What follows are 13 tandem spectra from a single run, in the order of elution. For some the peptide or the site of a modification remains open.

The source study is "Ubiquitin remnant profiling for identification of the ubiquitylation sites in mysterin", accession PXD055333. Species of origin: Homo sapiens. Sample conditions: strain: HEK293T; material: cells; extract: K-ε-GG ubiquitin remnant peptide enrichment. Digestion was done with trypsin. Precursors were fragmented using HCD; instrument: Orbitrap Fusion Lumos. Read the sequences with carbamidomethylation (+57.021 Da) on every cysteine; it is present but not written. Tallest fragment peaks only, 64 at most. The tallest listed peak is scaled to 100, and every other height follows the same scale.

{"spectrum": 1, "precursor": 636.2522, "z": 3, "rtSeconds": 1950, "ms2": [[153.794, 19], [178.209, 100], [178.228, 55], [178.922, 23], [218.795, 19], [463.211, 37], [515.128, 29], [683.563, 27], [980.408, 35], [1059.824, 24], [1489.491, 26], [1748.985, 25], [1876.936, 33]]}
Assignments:
- 463.211: y3
- 980.408: y6
Possible peptides:
* HPCNASMECDK(+114.04)CQR [uncertain]
Observed mass: 1905.735 Da

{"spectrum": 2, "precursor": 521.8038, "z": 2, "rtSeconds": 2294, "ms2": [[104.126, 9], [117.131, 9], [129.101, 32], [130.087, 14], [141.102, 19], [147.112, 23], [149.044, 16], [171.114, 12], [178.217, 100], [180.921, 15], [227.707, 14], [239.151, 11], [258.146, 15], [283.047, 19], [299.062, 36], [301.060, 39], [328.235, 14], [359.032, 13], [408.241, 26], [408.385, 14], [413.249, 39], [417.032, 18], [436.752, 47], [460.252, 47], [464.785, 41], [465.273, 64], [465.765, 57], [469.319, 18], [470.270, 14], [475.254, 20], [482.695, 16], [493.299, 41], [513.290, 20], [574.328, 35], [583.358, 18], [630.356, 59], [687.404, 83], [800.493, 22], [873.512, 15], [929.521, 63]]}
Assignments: -
Possible peptides: no reliable match
Observed mass: 1041.593 Da

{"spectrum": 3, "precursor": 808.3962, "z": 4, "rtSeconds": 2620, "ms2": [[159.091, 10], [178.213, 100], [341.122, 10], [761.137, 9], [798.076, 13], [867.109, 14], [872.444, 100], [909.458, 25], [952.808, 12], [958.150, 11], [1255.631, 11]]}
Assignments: -
Possible peptides: none found
Observed mass: 3229.556 Da

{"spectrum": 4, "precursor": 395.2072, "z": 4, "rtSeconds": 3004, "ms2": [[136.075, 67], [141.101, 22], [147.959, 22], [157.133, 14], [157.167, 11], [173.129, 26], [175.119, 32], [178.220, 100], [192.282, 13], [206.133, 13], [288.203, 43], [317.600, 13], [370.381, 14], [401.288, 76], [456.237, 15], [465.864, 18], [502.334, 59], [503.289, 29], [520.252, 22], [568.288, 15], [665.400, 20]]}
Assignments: -
Possible peptides: unknown
Observed mass: 1576.800 Da

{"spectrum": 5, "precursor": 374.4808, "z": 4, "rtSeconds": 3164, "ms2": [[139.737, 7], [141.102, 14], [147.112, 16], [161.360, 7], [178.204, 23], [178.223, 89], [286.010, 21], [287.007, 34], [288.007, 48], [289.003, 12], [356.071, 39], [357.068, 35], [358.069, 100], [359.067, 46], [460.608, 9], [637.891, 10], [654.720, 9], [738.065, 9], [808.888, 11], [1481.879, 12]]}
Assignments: -
Possible peptides: no reliable match
Observed mass: 1493.894 Da

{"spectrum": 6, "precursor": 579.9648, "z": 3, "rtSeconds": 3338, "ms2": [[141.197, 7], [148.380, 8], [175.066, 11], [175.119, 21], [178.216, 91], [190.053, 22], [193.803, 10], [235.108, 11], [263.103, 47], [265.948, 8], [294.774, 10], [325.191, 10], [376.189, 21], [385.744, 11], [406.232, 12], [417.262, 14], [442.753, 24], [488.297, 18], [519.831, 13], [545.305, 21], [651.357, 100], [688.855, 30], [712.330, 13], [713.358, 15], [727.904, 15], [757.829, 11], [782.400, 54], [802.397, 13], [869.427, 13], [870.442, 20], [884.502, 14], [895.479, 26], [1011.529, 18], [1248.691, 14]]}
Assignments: -
Possible peptides: unidentified
Observed mass: 1736.873 Da

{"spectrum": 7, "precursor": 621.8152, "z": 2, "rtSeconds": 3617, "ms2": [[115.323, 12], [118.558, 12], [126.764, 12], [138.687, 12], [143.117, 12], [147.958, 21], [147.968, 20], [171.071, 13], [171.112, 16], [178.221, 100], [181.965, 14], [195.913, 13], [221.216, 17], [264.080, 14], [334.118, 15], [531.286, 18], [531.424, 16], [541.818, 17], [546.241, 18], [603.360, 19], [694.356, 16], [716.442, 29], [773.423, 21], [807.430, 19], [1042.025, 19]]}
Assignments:
- 143.117: a2
- 171.112: b2
- 694.356: y5
Possible peptides:
* VAYQSYERAR [uncertain]
Observed mass: 1241.616 Da

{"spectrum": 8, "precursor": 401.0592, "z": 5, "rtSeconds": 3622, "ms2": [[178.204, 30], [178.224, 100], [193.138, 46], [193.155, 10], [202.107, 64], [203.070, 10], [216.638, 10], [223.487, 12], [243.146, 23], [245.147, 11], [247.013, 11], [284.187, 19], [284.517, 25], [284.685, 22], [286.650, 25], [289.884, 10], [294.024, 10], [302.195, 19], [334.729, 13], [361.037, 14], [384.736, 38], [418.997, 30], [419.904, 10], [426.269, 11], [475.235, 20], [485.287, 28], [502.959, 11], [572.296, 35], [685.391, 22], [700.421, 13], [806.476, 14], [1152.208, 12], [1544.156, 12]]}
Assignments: -
Possible peptides: none found
Observed mass: 2000.260 Da

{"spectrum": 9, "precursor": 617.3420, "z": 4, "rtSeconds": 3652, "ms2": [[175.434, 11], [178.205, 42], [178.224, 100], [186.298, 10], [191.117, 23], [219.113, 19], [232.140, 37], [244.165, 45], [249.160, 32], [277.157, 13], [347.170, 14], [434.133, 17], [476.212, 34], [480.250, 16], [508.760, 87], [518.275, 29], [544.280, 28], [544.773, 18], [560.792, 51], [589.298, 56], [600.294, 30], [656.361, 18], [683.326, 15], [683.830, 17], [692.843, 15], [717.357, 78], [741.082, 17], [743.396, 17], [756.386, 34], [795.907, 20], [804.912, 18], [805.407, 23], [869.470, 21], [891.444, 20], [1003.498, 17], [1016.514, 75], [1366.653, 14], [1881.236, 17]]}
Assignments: -
Possible peptides: unidentified
Observed mass: 2465.339 Da

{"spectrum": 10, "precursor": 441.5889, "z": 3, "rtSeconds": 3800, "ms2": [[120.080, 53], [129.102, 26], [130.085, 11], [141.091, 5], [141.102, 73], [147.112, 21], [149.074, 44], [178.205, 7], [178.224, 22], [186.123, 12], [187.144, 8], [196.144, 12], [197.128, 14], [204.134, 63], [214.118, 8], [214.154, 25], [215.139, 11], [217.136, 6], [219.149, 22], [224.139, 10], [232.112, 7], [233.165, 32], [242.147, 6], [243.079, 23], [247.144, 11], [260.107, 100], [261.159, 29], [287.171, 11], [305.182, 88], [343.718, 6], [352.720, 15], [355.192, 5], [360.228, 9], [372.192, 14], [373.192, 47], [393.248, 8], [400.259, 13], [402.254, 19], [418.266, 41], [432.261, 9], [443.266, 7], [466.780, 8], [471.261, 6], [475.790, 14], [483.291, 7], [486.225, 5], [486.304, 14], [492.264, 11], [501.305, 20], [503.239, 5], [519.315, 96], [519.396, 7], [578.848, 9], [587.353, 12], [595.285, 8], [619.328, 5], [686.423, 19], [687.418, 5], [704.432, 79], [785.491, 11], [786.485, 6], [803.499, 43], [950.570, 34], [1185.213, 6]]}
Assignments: -
Possible peptides: unassigned
Observed mass: 1321.745 Da

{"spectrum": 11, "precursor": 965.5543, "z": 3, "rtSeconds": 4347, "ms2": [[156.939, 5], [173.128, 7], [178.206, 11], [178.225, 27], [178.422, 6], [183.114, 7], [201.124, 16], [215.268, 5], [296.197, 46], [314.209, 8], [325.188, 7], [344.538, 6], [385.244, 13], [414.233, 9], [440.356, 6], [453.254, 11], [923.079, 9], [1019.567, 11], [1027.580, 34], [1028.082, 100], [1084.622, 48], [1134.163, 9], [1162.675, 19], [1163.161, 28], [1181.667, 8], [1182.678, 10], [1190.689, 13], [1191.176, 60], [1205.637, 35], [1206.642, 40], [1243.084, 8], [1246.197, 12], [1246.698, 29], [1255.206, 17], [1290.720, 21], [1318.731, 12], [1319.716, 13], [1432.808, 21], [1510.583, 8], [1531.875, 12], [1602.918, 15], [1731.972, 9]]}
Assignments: -
Possible peptides: unassigned
Observed mass: 2893.641 Da

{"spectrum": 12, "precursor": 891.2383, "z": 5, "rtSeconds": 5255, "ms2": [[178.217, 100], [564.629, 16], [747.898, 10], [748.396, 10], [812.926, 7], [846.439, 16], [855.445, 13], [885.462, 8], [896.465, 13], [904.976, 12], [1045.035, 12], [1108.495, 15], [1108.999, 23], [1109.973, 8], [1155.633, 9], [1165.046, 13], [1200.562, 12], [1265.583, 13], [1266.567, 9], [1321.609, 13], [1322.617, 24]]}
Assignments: -
Possible peptides: not identified
Observed mass: 4451.155 Da

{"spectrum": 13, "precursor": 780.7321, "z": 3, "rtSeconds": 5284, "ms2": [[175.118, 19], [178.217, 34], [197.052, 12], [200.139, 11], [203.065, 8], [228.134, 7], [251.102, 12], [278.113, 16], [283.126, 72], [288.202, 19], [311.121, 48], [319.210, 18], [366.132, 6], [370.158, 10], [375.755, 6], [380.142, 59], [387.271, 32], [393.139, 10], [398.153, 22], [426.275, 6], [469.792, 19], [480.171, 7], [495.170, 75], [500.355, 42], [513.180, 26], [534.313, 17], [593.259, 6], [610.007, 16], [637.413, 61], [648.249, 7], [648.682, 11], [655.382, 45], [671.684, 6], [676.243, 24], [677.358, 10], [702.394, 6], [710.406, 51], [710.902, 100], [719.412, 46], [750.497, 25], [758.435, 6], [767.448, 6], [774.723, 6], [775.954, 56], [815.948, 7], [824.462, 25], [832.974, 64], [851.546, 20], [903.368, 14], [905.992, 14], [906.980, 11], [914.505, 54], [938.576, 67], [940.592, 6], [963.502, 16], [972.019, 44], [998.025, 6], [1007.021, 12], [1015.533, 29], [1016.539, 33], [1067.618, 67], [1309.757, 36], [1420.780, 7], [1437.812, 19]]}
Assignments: -
Possible peptides: unknown
Observed mass: 2339.174 Da